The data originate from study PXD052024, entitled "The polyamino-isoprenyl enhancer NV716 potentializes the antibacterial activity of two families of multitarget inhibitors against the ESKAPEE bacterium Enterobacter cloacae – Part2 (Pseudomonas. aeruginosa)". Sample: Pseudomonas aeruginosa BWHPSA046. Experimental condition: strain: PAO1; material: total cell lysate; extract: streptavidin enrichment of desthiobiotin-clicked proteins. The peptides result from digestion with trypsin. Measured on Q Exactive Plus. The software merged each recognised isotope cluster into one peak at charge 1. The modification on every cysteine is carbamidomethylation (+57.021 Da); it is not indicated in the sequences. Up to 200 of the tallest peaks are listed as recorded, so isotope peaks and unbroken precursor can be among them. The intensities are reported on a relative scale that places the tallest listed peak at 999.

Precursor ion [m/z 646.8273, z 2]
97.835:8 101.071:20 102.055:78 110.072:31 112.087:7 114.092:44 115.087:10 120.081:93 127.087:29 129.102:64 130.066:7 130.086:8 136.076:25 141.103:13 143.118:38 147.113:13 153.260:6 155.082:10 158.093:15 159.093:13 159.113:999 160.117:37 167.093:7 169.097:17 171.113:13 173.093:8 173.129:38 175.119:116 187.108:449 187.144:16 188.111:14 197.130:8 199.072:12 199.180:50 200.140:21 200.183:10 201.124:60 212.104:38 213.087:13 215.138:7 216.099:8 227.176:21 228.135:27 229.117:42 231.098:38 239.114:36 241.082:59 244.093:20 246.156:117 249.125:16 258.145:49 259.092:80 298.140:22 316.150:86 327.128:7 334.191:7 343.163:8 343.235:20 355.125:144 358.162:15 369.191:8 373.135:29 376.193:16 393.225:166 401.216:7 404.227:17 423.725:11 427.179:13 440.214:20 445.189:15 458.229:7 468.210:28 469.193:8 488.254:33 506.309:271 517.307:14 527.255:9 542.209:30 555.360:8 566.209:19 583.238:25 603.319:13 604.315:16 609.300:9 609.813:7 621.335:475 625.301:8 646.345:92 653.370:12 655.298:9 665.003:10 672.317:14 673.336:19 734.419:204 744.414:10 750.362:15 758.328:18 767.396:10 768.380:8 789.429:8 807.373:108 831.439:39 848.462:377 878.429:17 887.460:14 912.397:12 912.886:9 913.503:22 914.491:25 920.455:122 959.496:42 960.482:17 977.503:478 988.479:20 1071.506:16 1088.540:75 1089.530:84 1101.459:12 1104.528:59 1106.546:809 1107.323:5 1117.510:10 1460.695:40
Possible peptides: {"SVEENLDLFAR": "99%"}
Explained intensity: 77%
Protein's organism: Pseudomonas aeruginosa
Fragment assignments:
102.055	immonium E
112.087	immonium R-NH3
120.081	immonium F
158.093	y1-NH3
159.113	a2
160.117	a2 M+1
169.097	b2-H2O
175.119	y1
187.108	b2
188.111	b2 M+1
200.140	internal-NL-CO
201.124	internal-VE-CO
216.099	internal-EN-CO
228.135	internal-NL
229.117	internal-VE
231.098	internal-EE-CO
241.082	internal-EE-H2O
244.093	internal-EN
246.156	y2
259.092	internal-EE
298.140	b3-H2O
316.150	b3
343.163	internal-NLD
355.125	internal-EEN-H2O
358.162	internal-VEE
373.135	internal-EEN
393.225	y3
427.179	b4-H2O
445.189	b4
506.309	y4
542.209	b5-NH3
604.315	y5-NH3
621.335	y5
655.298	b6-NH3
672.317	b6
734.419	y6
831.439	y7-NH3
848.462	y7
959.496	y8-H2O
960.482	y8-NH3
977.503	y8
1088.540	y9-H2O
1089.530	y9-NH3
1106.546	y9